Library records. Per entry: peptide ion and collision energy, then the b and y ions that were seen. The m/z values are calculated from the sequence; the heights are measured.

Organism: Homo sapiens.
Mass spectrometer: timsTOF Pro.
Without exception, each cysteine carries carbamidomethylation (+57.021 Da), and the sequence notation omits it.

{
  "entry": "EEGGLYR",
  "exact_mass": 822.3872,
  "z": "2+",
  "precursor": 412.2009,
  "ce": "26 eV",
  "mz": [338.18,451.27,259.09,565.31,486.22,694.35],
  "RelativeIntensity": [10000,6006,4275,3306,3025,2299],
  "ann": ["y2","y3","b2","y5","b5","y6"]
}

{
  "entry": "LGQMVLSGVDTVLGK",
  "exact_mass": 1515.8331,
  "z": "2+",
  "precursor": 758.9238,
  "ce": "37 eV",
  "mz": [731.43,875.48,416.29,430.21,788.45,988.57,299.17,529.28,642.36,1087.64,517.33,632.36,1218.68,1313.71],
  "RelativeIntensity": [10000,8032,6631,5493,5132,5078,4197,3887,3833,3367,3005,2798,2695,2383],
  "ann": ["y7","y9","y4","b4","y8","y10","b3","b5","b6","y11","y5","y6","y12","b13"]
}

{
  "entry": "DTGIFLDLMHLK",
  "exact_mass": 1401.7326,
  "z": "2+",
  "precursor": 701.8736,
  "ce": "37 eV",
  "mz": [756.41,869.49,762.37,641.38,397.26,387.19,1129.64,1186.67,534.26,528.30,1016.56],
  "RelativeIntensity": [10000,6777,5391,5225,4390,3723,3667,3611,3389,3110,1444],
  "ann": ["y6","y7","b7","y5","y3","b4","y9","y10","b5","y4","y8"]
}

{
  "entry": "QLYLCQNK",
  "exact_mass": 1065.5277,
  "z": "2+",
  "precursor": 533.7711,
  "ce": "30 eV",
  "mz": [938.48,825.39,518.30,662.33,389.21,549.24,261.16],
  "RelativeIntensity": [10000,9253,8936,8403,7129,6489,1064],
  "ann": ["y7","y6","b4","y5","y3","y4","y2"]
}

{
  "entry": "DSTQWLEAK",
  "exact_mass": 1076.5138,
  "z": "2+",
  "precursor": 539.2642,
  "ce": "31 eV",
  "mz": [218.15,646.36,460.28,774.41,618.25,347.19,875.46],
  "RelativeIntensity": [10000,6562,5098,4521,4395,4077,3440],
  "ann": ["y2","y5","y4","y6","b5","y3","y7"]
}

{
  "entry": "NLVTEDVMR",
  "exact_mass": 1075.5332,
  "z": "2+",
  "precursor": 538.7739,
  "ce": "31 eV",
  "mz": [849.41,750.35,649.30,405.23,520.25,306.16,327.20,228.13,557.29,962.50],
  "RelativeIntensity": [10000,9019,2571,2524,2269,916,892,740,637,191],
  "ann": ["y7","y6","y5","y3","y4","y2","b3","b2","b5","y8"]
}

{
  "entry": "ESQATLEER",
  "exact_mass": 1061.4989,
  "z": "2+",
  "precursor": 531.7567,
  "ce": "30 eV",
  "mz": [546.29,433.20,647.34,718.37,304.16,630.31,759.35,846.43],
  "RelativeIntensity": [10000,8096,7686,5850,5508,4150,3264,2109],
  "ann": ["y4","y3","y5","y6","y2","b6","b7","y7"]
}

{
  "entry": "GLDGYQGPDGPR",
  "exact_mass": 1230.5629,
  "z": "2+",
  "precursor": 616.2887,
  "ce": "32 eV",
  "mz": [598.29,726.35,1061.46,329.19,946.44,541.27,506.22,889.42,343.16,272.17,286.14,444.22,634.28,691.30],
  "RelativeIntensity": [10000,8535,6787,6172,4165,3831,3677,3599,3086,2854,2751,2211,1748,1722],
  "ann": ["y6","y7","y10","y3","y9","y5","b5","y8","b4","y2","b3","y4","b6","b7"]
}

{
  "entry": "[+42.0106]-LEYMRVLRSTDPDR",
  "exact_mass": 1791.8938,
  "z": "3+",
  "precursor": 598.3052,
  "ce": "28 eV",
  "mz": [846.41,417.71,474.25,502.23,834.42,959.49,819.41,947.50],
  "RelativeIntensity": [10000,6602,4758,3203,3154,3108,2573,437],
  "ann": ["y7","b6^2","b7^2","y4","b6","y8","y13^2","b7"]
}

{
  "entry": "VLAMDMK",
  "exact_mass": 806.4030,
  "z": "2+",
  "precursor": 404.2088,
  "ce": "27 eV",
  "mz": [708.34,595.26,393.18,278.15,213.16,524.22],
  "RelativeIntensity": [10000,9526,7974,7769,4932,4866],
  "ann": ["y6","y5","y3","y2","b2","y4"]
}

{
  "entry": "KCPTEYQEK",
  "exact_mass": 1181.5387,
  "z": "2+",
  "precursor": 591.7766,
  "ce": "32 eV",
  "mz": [894.42,779.34,404.21,696.32,289.13,567.28,386.19,616.28,1054.45,797.37],
  "RelativeIntensity": [10000,8062,7271,6787,6182,6001,5396,3213,2546,1879],
  "ann": ["y7","b6","y3","y5","b2","y4","b3","b5","y8","y6"]
}

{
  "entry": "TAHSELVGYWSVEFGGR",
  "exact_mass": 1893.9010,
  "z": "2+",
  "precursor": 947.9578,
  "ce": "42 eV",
  "mz": [738.38,565.27,1256.61,1369.69,639.31,751.37,937.45,1100.52,1157.54,526.23,795.40],
  "RelativeIntensity": [10000,6880,4678,4409,4087,3708,3386,3118,3064,2957,1451],
  "ann": ["b7","y5","y11","y12","b6","y7","y8","y9","y10","b5","b8"]
}